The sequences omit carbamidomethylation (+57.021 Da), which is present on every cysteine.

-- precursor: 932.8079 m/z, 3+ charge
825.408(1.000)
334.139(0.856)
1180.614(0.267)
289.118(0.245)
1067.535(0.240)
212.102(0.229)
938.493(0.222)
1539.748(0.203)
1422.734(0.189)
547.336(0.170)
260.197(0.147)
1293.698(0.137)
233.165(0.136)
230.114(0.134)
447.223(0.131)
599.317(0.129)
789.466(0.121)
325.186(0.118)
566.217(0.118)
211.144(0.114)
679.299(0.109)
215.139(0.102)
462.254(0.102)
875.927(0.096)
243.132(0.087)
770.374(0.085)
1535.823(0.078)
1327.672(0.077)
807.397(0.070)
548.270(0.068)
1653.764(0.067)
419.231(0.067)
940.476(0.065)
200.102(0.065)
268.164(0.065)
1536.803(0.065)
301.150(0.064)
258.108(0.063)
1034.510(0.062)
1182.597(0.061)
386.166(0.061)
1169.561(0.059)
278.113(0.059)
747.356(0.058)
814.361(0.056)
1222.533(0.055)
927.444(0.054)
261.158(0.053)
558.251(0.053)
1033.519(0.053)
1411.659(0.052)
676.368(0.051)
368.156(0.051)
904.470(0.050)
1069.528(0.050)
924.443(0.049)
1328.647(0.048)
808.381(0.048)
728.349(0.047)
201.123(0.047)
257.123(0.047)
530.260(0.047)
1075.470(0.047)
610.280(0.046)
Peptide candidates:
1) DAFITQAQEQQIELLEIPEHSDIK at M+1, probability 85%
2) other, probability 15%
Calculated monoisotopic mass: 2794.4025 Da; Backbone bonds with an ion: 15 of 23; From protein: CWF19-like protein 1 (CWF19L1, Q69YN2); Species: Homo sapiens; Measured neutral mass: 2795.402 Da (M+1 peak); Stretches of unproven order: D1-F3, Q6-A7, Q8-Q11, S21-D22, I23-K24
Ion assignments: y7 at 825.408, b3 at 334.139, y10 at 1180.614, y9 at 1067.535, int(TQ-H2O) at 212.102, y8 at 938.493, y12 at 1422.734, y2 at 260.197, y11 at 1293.698, int(FI-CO) at 233.165, int(TQ) at 230.114, b4 at 447.223, y5 at 599.317, int(PEHSD) at 566.217, int(IP) at 211.144, int(PEHSDI) at 679.299, int(IT) at 215.139, y4 at 462.254, int(IE) at 243.132, y13 at 1535.823, y7-H2O at 807.397, b5 at 548.270, a4 at 419.231, int(QA) at 200.102, int(TQA) at 301.150, int(QE) at 258.108, int(QEQ) at 386.166, b7 at 747.356, int(FI) at 261.158, int(QEQ-H2O) at 368.156, y7-NH3 at 808.381, y6 at 728.349, int(QQ) at 257.123, b5-H2O at 530.260

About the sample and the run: The specimen is from Homo sapiens. Conditions of this sample: material: cell line; strain: OVSAHO. Enzyme: trypsin. The experiment used HCD for fragmentation.